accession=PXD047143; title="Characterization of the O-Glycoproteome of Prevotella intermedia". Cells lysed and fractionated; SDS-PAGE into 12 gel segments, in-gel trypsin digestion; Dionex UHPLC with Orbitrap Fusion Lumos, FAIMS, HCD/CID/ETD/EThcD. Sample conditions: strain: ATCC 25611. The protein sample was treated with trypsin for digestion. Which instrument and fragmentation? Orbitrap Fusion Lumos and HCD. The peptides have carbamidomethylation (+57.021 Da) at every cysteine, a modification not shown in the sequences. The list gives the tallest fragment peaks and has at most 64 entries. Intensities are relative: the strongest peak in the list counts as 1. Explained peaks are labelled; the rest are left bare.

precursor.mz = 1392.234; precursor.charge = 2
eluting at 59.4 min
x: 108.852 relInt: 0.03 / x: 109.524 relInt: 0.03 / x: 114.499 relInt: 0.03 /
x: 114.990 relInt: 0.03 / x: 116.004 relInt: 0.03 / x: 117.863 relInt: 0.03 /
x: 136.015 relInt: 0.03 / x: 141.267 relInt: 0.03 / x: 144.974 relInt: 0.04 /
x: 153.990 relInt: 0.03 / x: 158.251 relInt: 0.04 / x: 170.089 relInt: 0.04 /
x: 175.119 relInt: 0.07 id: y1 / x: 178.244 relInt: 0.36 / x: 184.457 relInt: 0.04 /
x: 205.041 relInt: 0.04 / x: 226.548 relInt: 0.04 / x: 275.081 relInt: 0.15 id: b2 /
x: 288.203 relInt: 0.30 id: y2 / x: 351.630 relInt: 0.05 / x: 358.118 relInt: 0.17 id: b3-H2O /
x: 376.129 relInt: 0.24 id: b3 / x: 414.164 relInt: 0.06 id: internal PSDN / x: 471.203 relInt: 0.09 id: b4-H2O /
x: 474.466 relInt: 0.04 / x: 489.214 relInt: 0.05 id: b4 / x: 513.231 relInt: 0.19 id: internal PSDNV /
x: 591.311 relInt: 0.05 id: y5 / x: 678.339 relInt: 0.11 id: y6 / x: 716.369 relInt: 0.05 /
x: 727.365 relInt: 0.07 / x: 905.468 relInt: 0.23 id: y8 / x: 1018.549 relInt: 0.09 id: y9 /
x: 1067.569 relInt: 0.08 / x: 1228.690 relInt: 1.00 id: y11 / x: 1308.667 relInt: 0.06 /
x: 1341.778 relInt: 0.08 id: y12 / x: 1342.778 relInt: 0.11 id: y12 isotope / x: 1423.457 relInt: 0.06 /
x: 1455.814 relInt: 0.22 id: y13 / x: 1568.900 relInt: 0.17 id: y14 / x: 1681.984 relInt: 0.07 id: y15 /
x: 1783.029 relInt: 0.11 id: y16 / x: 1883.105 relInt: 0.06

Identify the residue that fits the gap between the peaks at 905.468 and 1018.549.
The gap equals 113.081 and corresponds to leucine or isoleucine (L/I), which has a residue mass of 113.084.

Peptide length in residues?
The peptide has 25 residues.

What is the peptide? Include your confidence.
CNTLPSDNVTLLNIPLINISSTDIR
P(correct): 0.99

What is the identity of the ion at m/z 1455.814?
You are looking at y13 at m/z 1455.814, which corresponds to the last 13 residues (NIPLINISSTDIR), charge 1+.

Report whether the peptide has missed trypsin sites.
No missed sites.

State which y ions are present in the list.
y1, y2, y5, y6, y8, y9, y11, y12, y13, y14, y15 and y16.